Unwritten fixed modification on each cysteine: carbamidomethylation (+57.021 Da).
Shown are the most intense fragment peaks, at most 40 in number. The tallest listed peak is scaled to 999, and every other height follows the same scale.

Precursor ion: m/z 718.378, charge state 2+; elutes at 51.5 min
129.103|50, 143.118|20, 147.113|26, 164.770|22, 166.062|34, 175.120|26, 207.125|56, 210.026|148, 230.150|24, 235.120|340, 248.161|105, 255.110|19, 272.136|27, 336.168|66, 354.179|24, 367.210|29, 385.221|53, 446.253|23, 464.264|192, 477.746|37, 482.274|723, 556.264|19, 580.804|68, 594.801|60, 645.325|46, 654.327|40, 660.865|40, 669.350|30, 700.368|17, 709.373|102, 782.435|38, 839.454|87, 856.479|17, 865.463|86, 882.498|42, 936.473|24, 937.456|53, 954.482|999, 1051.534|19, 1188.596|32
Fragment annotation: 147.113: y1 +K; 248.161: y2 +T; 385.221: y3 +H; 482.274: y4 +P; 654.327: y6 +GD; 660.865: y11^2; 272.136: b2 +DR; 556.264: b4 +FH; 669.350: b5 +L; 782.435: b6 +L; 839.454: b7 +G; 954.482: b8 +D; 477.746: b8^2; 1051.534: b9 +P; 1188.596: b10 +H; 594.801: b10^2; 645.325: b11^2 +T; 129.103: y1-H2O; 230.150: y2-H2O; 367.210: y3-H2O; 464.264: y4-H2O; 255.110: b2-NH3; 936.473: b8-H2O; 937.456: b8-NH3; 709.373: prec-H2O^2; 207.125: int(PH-CO); 235.120: int(PH); 336.168: int(PHT)
Likeliest peptide: DRFHLLGDPHTK (confidence 0.99)
Modifications: none
Theoretical neutral mass: 1434.7368 Da
Explained intensity: 86%
Bond coverage: 10 of 11
Source protein: Sialic acid-binding Ig-like lectin 9 (SIGLEC9, Q9Y336)
Organism: Homo sapiens
Residues the ladder does not order: F3-H4

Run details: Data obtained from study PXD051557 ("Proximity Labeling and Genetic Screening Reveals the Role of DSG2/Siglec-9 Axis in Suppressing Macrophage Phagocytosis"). Taxonomy: Homo sapiens. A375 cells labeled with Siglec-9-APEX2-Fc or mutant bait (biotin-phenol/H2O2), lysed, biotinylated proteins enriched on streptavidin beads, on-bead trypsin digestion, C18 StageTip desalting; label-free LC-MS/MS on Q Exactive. Sample conditions: strain: A375 melanoma cell line; material: cells; extract: streptavidin enrichment of biotinylated proteins. Proteolytic enzyme: trypsin. Setup: Q Exactive, HCD.